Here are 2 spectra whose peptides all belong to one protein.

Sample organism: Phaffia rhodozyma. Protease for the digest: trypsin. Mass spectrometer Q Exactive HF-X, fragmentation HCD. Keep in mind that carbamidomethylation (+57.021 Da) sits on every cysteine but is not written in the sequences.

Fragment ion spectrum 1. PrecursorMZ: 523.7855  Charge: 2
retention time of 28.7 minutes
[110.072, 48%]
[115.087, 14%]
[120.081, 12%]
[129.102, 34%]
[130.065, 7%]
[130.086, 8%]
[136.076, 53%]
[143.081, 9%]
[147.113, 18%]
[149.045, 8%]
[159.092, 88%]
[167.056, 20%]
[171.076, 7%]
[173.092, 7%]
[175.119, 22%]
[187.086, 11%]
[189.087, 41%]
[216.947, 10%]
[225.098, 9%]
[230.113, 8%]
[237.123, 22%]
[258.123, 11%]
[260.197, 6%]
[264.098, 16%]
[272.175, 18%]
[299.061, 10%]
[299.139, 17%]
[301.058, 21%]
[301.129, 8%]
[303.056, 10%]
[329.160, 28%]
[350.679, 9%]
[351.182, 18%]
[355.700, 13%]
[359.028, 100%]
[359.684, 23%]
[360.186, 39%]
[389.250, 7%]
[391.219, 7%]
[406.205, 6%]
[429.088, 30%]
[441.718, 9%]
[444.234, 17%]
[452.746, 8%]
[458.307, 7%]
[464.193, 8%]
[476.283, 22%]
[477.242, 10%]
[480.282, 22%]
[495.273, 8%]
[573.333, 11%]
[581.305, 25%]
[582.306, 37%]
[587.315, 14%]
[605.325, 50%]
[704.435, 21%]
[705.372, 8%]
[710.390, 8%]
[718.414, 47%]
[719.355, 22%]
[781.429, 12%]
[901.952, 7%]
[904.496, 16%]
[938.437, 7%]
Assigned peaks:
- 147.113: y(1) +K
- 389.250: y(2) +K(gg)
- 476.283: y(3) +S
- 605.325: y(4) +E
- 718.414: y(5) +L
- 904.496: y(6) +W
- 452.746: y(6)^2
- 143.081: b(2) +AA
- 329.160: b(3) +W
- 129.102: y(1)-H2O
- 130.086: y(1)-NH3
- 587.315: y(4)-H2O
- 444.234: y(6)-NH3^2
- 115.087: a(2)
- 159.092: Imm-W
Candidates:
1) AAWLESK(gg)K (0.99)

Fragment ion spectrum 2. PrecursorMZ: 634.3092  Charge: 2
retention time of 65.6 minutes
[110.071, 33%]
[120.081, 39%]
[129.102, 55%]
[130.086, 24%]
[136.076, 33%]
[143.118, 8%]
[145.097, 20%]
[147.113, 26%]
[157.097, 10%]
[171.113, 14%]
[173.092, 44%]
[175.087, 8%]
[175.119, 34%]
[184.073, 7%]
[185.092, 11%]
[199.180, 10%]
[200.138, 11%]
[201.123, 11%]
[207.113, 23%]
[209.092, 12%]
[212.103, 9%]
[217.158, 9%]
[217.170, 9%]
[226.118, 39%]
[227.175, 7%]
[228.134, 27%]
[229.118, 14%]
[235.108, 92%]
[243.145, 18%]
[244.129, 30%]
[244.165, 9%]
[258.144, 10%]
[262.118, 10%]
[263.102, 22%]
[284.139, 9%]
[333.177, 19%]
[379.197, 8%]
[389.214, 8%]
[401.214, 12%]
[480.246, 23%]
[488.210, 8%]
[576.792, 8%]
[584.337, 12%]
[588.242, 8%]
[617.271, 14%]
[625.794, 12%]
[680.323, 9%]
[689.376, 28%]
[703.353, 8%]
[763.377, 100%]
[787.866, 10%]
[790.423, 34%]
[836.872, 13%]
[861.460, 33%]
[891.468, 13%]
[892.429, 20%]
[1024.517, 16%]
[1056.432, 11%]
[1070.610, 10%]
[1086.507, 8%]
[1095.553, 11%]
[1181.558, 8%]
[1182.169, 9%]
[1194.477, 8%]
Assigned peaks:
- 147.113: y(1) +K
- 333.177: y(3) +GE
- 480.246: y(4) +F
- 763.377: y(6) +PW
- 891.468: y(7) +K
- 576.792: y(9)^2 +FN
- 263.102: b(2) +DF
- 129.102: y(1)-H2O
- 130.086: y(1)-NH3
- 258.144: y(2)-H2O
- 488.210: b(4)-NH3
- 235.108: a(2)
- 625.794: p-NH3^2
- 617.271: internal-PWFGE
- 120.081: Imm-F
Candidates:
1) DFNKPWFGEK (0.99)

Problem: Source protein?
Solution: Fatty acid synthase complex subunit beta (A0A0F7SU12).